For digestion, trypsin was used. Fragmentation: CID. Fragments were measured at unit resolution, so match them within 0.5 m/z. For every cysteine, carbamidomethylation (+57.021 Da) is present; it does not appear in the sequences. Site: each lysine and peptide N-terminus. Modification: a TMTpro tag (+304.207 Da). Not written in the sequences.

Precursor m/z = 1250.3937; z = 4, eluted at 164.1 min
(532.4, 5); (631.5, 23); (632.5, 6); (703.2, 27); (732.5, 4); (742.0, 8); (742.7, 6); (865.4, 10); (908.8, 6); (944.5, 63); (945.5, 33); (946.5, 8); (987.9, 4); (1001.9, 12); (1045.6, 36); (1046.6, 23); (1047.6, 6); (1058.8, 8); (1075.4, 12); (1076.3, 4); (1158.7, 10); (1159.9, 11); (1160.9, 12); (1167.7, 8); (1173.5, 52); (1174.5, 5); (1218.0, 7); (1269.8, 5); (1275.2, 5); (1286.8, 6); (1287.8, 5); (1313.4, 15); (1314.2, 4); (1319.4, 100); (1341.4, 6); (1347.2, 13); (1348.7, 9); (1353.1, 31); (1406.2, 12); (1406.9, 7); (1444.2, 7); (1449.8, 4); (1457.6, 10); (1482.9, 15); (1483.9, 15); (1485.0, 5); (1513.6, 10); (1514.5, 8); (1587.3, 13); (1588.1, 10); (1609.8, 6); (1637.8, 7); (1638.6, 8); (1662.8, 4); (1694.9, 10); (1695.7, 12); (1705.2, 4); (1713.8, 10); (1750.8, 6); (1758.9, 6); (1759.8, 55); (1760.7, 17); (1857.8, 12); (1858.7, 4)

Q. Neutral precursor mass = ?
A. 4997.546 Da, obtained as 4 × (m/z − 1.00728).

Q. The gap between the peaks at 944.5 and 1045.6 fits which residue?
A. gap=101.1; residue=threonine (T); residue mass=101.0

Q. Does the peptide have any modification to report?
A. No, nothing to report.

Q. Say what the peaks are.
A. 532.4 b2; 631.5 b3; 632.5 b3 M+1; 703.2 b7^2; 732.5 y6; 742.0 y13^2; 865.4 b10^2; 908.8 b11^2; 944.5 y8; 945.5 y8 M+1; 987.9 y17^2; 1001.9 b13^2; 1045.6 y9; 1046.6 y9 M+1; 1075.4 b14^2; 1158.7 y10; 1269.8 y11-NH3; 1286.8 y11; 1287.8 y11 M+1; 1348.7 b19^2; 1406.2 b20^2; 1482.9 y13; 1483.9 b8-H2O or y37-H2O^3; 1513.6 b22^2; 1587.3 b23^2; 1637.8 b24^2; 1694.9 b25^2; 1758.9 b26^2

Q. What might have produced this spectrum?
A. QVVPPFKPNISGEFGLDNFDSQFTNEPVQLTPDDDDIVR
Confidence: 99%

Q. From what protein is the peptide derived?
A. Protein kinase C iota type (PRKCI, P41743), residues 534 to 572.

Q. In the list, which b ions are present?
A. b2, b3, b7, b10, b11, b13, b14, b19, b20, b22, b23, b24, b25 and b26.

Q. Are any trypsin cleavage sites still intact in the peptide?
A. None.